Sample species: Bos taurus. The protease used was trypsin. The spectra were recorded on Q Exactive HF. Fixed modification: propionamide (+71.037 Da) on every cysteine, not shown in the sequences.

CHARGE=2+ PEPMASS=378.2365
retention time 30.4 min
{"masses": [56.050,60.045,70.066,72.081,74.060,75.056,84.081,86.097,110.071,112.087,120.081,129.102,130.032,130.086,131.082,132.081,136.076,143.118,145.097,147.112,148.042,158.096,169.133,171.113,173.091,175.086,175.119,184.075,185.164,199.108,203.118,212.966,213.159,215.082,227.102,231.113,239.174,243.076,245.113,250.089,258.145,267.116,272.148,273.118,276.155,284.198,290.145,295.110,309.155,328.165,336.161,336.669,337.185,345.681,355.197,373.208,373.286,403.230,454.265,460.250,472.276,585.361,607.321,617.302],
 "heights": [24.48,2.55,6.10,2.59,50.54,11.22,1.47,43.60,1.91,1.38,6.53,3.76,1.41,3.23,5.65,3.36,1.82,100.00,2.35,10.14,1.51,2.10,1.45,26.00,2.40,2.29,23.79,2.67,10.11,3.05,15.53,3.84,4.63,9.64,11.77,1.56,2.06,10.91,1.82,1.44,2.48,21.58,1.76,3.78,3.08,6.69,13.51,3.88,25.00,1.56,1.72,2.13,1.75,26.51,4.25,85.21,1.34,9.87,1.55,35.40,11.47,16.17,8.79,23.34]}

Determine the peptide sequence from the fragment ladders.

The neutral mass of the precursor (m/z 378.2365, 2+) is 754.458 Da.

The y series is read from the C-terminus and starts from water plus a proton (19.018):
y1 147.112: +128.094 = K
y2 276.155: +129.043 = E
y3 373.208: +97.053 = P
y4 472.276: +99.068 = V
y5 585.361: +113.085 = L/I
MH+ - last y ion: 170.10 = maybe A + V, or G + L/I; order not shown

For the b series, read from the N-terminus and start from a proton (1.007):
b2 171.113: +170.106 = maybe A + V, or G + L/I; order not shown
b3 284.198: +113.085 = L/I

Together the steps give (170.106 Da)LVPEK, with each open stretch written as its mass. L stands for leucine or isoleucine, which have the same mass.

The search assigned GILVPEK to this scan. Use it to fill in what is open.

GI weighs 170.106, for the gap of 170.106.
Its calculated mass is 754.459 Da, and the precursor gives 754.458.

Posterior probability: 99%
Fragment assignments: 147.112 y1 | 276.155 y2 | 373.208 y3 | 472.276 y4 | 585.361 y5 | 171.113 b2 | 284.198 b3 | 129.102 y1-H2O | 130.086 y1-NH3 | 258.145 y2-H2O | 355.197 y3-H2O | 454.265 y4-H2O | 143.118 a2 | 185.164 int. LV-CO | 199.108 int. PE-CO | 213.159 int. LV | 227.102 int. PE | 70.066 immonium P | 72.081 immonium V | 84.081 immonium K-NH3 | 86.097 immonium L/I